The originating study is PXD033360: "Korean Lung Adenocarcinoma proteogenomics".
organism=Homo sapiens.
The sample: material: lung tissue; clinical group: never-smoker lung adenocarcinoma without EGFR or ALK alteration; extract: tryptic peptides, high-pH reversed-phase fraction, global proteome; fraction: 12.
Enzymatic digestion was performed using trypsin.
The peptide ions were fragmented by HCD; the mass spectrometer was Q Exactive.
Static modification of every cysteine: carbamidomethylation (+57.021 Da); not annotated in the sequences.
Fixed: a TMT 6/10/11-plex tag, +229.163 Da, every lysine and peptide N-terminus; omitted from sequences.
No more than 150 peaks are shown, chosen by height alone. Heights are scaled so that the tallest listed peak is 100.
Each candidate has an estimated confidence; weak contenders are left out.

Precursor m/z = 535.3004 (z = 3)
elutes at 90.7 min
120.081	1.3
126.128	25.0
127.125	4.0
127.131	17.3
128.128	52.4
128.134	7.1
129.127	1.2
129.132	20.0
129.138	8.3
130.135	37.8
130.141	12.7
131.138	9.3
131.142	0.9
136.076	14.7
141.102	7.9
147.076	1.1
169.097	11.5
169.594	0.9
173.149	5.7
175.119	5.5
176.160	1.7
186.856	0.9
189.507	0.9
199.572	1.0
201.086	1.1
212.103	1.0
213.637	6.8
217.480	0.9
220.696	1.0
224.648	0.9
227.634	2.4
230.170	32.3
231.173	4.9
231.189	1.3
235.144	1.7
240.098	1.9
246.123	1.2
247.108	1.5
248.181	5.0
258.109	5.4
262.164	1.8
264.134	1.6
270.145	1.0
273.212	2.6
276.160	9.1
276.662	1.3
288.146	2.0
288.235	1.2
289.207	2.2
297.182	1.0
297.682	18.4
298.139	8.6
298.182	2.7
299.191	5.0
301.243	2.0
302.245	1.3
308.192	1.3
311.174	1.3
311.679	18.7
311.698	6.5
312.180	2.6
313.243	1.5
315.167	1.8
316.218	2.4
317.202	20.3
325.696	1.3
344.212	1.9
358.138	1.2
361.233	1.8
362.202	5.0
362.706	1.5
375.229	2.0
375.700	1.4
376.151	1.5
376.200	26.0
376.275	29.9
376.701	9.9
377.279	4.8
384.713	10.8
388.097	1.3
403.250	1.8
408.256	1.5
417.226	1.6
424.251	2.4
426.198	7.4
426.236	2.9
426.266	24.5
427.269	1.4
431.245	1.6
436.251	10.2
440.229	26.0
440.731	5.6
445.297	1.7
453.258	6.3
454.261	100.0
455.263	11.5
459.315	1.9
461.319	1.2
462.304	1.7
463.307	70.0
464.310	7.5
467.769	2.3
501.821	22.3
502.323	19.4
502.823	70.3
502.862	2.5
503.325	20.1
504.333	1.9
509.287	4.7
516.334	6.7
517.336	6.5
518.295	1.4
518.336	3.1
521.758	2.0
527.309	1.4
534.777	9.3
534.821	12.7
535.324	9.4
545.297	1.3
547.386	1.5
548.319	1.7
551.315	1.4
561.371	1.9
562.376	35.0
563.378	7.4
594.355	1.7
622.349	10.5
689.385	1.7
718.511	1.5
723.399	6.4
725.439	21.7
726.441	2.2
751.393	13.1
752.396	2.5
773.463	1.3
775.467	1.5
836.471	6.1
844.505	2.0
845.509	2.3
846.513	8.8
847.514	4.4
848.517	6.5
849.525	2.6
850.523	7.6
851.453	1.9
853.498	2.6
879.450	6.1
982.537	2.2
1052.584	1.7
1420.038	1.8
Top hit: SHPAEQYVSK
Confidence: secure
Mods: only the fixed ones | Precursor mass error: +1.4 ppm | Cleavages seen: 9 of 9 | Taxon: Homo sapiens
Fragment assignments:
126.13  reporter
127.13  reporter
127.13  reporter
128.13  reporter
128.13  reporter
129.13  reporter
129.13  reporter
129.14  reporter
130.14  reporter
130.14  reporter
131.14  reporter
131.14  reporter
136.08  imm. Y
141.10  internal-PA-CO
169.10  internal-PA
201.09  internal-AE
227.63  b2(2+)
230.17  whole tag
231.17  whole tag 13C
240.10  internal-EQ-H2O
258.11  internal-EQ
276.16  b3(2+)
276.66  b3(2+) 13C
289.21  a1
298.14  internal-PAE
311.68  b4(2+)
312.18  b4(2+) 13C
317.20  b1
376.20  b5(2+)
376.28  y1
376.70  b5(2+) 13C
377.28  y1 13C
426.20  internal-PAEQ
426.27  a2
427.27  a2 13C
436.25  b2-H2O
440.23  b6(2+)
440.73  b6(2+) 13C
445.30  y2-H2O
454.26  b2
455.26  b2 13C
463.31  y2
464.31  y2 13C
521.76  b7(2+)
551.32  b3
562.38  y3
563.38  y3 13C
594.36  a4
622.35  b4
723.40  a5
725.44  y4
726.44  y4 13C
751.39  b5
752.40  b5 13C
836.47  y5-NH3
851.45  a6
853.50  y5
879.45  b6
982.54  y6